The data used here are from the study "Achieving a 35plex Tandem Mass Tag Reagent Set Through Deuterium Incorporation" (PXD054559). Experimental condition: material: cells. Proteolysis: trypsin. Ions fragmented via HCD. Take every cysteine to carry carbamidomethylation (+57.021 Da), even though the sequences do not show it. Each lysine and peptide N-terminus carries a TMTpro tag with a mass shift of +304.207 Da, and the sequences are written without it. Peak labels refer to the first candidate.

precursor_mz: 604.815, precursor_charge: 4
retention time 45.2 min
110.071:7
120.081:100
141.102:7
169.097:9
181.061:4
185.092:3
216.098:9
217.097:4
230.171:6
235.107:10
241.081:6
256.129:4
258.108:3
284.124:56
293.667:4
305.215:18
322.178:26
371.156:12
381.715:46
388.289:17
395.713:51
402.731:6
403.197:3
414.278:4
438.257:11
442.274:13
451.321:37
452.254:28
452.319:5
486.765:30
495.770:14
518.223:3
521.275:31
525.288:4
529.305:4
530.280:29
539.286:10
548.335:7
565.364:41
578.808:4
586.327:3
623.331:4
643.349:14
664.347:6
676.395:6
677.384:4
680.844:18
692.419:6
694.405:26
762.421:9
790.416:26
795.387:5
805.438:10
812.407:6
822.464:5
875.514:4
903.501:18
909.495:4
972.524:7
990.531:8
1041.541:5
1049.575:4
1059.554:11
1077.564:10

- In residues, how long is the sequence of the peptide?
  Residues: 17.

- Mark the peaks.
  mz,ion
120.081,Imm-F
284.124,int PAD
395.713,b5++
565.364,y2
451.321,y1
486.765,b7-H2O++
530.280,b8-H2O++
452.254,b6++
322.178,b4++
790.416,b5
694.405,y3
680.844,b11++
305.215,cleaved tag
903.501,b6
495.770,b7++
643.349,b4
442.274,b1
371.156,int SPAD
1059.554,b8-H2O
539.286,b8++
235.107,int FS
1077.564,b8
805.438,y4-NH3
762.421,a5
216.098,int SQ
169.097,int PA
990.531,b7
972.524,b7-H2O
110.071,Imm-H
141.102,int PA-CO
548.335,y2-NH3
402.731,y4-H2O++
676.395,y3-H2O
822.464,y4
293.667,b3++
1049.575,a8
529.305,b2
256.129,int SPA
909.495,y5
578.808,b9-H2O++
623.331,b10++
677.384,y3-NH3
217.097,int FS-H2O
414.278,a1
258.108,int QE
586.327,b3
518.223,int PADFS
185.092,int SP

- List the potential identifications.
  HSGGFLSSPADFSQENK
Reliability: almost certain, 99%